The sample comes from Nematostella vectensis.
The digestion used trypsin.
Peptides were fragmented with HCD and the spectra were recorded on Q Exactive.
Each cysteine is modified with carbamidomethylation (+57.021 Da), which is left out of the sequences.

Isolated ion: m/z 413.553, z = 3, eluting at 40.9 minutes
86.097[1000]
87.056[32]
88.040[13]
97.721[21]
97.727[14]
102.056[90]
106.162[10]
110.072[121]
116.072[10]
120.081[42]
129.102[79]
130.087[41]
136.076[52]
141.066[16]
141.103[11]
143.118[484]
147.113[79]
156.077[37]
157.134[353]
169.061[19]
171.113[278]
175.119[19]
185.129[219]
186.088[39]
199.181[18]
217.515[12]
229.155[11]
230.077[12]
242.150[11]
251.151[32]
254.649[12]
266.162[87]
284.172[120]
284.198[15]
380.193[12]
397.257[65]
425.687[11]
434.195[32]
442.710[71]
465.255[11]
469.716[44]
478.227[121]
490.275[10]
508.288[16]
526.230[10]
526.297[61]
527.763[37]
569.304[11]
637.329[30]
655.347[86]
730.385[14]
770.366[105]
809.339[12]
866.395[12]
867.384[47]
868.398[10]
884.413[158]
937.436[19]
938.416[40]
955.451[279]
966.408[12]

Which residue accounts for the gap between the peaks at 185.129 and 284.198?
The gap is 99.069, which matches valine (V), residue mass 99.068.

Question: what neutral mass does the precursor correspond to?
Evaluating 3 × (m/z − 1.00728) gives 1237.637 Da.

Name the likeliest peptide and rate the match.
LAVANDEELHK (0.99)

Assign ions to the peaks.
{"imm L/I": 86.10, "imm N": 87.06, "imm D": 88.04, "imm E": 102.06, "imm H": 110.07, "y1-H2O": 129.10, "y1-NH3": 130.09, "internal AV-CO": 143.12, "y1": 147.11, "a2": 157.13, "internal AV": 171.11, "b2": 185.13, "internal AN": 186.09, "internal ND": 230.08, "internal AVA": 242.15, "internal LH": 251.15, "y4-H2O++": 254.65, "y2-H2O": 266.16, "y2": 284.17, "b3": 284.20, "internal ELH": 380.19, "y3": 397.26, "y7-NH3++": 434.20, "y7++": 442.71, "y8-NH3++": 469.72, "y8++": 478.23, "y4-H2O": 508.29, "y4": 526.30, "y9++": 527.76, "y5-H2O": 637.33, "y5": 655.35, "y6": 770.37, "y7-H2O": 866.40, "y7-NH3": 867.38, "y7": 884.41, "y8-H2O": 937.44, "y8-NH3": 938.42, "y8": 955.45}

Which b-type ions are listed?
b2 and b3.